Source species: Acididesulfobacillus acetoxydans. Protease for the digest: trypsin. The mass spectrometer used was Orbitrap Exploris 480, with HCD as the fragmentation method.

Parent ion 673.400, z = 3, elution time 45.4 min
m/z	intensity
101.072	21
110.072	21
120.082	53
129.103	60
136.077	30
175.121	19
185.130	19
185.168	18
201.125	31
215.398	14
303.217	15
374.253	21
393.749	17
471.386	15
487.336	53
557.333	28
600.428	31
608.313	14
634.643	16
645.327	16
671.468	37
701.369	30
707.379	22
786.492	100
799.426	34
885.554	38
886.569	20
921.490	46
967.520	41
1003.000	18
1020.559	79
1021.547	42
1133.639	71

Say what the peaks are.
y1 175.12, y2 303.22, y3 374.25, y4 487.34, y5 600.43, y6 671.47, y7 786.49, y7²⁺ 393.75, y8 885.55, b8 921.49, b9 1020.56, b10 1133.64, b13-NH3²⁺ 701.37, int AI 185.13, int LS 201.13, imm. Q 101.07

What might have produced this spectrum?
  (-17.03)-QLSQLRPDVLVDAILAKR (confidence 0.99)

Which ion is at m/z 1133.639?
The peak at m/z 1133.639 is assigned to b10, which represents the first 10 residues (QLSQLRPDVL), charge 1+.

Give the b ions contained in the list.
b8, b9 and b10.

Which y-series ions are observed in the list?
y1, y2, y3, y4, y5, y6, y7 and y8.